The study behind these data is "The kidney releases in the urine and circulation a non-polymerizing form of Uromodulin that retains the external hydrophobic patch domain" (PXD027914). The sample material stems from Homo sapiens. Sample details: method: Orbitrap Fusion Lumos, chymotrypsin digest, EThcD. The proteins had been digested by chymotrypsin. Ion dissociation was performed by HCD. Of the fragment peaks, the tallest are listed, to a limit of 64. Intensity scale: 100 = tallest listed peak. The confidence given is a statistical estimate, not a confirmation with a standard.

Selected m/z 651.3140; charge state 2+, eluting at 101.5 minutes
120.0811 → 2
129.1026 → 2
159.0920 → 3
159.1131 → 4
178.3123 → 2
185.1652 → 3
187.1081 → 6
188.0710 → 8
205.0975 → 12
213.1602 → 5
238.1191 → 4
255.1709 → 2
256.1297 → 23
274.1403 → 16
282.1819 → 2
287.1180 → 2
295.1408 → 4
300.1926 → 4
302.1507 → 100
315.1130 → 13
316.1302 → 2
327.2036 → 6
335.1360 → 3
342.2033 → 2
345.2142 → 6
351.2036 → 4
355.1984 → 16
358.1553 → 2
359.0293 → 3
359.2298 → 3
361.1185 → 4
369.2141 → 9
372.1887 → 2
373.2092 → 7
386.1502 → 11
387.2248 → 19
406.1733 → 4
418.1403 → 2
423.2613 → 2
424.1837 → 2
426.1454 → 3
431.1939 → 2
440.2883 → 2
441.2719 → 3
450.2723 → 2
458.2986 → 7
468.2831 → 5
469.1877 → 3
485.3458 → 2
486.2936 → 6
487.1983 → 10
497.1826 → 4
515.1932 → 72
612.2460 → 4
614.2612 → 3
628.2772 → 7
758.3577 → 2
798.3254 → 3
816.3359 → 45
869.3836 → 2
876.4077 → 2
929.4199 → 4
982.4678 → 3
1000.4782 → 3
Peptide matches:
1. VSSVLPGC(cam)AEPW - 0.99
Elemental formula: C58H88N14O18S
Matched intensity: 78%
Cleavages seen: 7 of 11
From protein: Immunoglobulin heavy constant alpha 1 (IGHA1, P01876)
Position in protein: 185-196
Termini: one end was not made by the enzyme
Identified fragments:
120.0811 → 2 "?"
129.1026 → 2 "?"
159.0920 → 3 "imm(W)"
159.1131 → 4 "a2+"
178.3123 → 2 "?"
185.1652 → 3 "VL-CO internal"
187.1081 → 6 "b2+"
188.0710 → 8 "?"
205.0975 → 12 "y1+"
213.1602 → 5 "VL internal"
238.1191 → 4 "?"
255.1709 → 2 "?"
256.1297 → 23 "b3-H2O+"
274.1403 → 16 "b3+"
282.1819 → 2 "SVL-H2O internal"
287.1180 → 2 "?"
295.1408 → 4 "?"
300.1926 → 4 "SVL internal"
302.1507 → 100 "y2+"
315.1130 → 13 "PGC(cam) internal"
316.1302 → 2 "?"
327.2036 → 6 "?"
335.1360 → 3 "?"
342.2033 → 2 "?"
345.2142 → 6 "a4+"
351.2036 → 4 "?"
355.1984 → 16 "b4-H2O+"
358.1553 → 2 "?"
359.0293 → 3 "?"
359.2298 → 3 "?"
361.1185 → 4 "C(cam)AE internal"
369.2141 → 9 "?"
372.1887 → 2 "?"
373.2092 → 7 "b4+"
386.1502 → 11 "PGC(cam)A internal"
387.2248 → 19 "SSVL internal"
406.1733 → 4 "?"
418.1403 → 2 "GC(cam)AE internal"
423.2613 → 2 "?"
424.1837 → 2 "?"
426.1454 → 3 "?"
431.1939 → 2 "y3+"
440.2883 → 2 "?"
441.2719 → 3 "?"
450.2723 → 2 "?"
458.2986 → 7 "a5+"
468.2831 → 5 "b5-H2O+"
469.1877 → 3 "?"
485.3458 → 2 "?"
486.2936 → 6 "b5+"
487.1983 → 10 "?"
497.1826 → 4 "?"
515.1932 → 72 "PGC(cam)AE internal"
612.2460 → 4 "PGC(cam)AEP internal"
614.2612 → 3 "?"
628.2772 → 7 "?"
758.3577 → 2 "?"
798.3254 → 3 "y7-H2O+"
816.3359 → 45 "y7+"
869.3836 → 2 "?"
876.4077 → 2 "?"
929.4199 → 4 "y8+"
982.4678 → 3 "b10-H2O+"
1000.4782 → 3 "b10+"